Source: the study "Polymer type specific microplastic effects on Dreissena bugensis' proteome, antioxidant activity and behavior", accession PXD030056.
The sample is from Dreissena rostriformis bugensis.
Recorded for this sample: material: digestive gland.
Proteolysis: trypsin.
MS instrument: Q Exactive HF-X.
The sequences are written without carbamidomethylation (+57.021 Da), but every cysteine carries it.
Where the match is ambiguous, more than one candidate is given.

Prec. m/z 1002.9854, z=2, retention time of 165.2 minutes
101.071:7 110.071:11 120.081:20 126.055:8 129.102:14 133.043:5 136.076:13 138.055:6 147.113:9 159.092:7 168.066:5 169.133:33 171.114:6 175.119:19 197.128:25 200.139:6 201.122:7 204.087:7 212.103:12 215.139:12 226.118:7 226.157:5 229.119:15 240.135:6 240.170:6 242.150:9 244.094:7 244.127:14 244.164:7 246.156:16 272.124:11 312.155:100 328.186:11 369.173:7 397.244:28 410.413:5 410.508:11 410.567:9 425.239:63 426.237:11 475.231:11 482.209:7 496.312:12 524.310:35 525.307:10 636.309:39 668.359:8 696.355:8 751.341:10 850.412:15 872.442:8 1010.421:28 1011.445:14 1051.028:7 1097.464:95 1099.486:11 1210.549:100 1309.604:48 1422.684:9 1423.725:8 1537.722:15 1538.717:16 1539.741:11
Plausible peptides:
* DGVPVDLVLSCVDNFEAR, near certain, 99%
Elemental formula: C86H137N23O30S | Error: -3.0 ppm | Explained intensity: 70% | Cleavages seen: 13 of 17 | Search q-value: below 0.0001
Matched peaks:
  175.119 y1
  246.156 y2
  636.309 y5
  751.341 y6
  850.412 y7
  1010.421 y8
  1097.464 y9
  1210.549 y10
  1309.604 y11
  1422.684 y12
  1537.722 y13
  272.124 b3
  369.173 b4
  696.355 b7
  244.127 a3
  668.359 a7
  169.133 internal-VP-CO
  197.128 internal-VP
  201.122 internal-LS
  229.119 internal-DL
  312.155 internal-PVD
  328.186 internal-VDL
  425.239 internal-PVDL
  524.310 internal-PVDLV
  120.081 imm F
  133.043 imm C(cam)
  1538.717 y13 iso1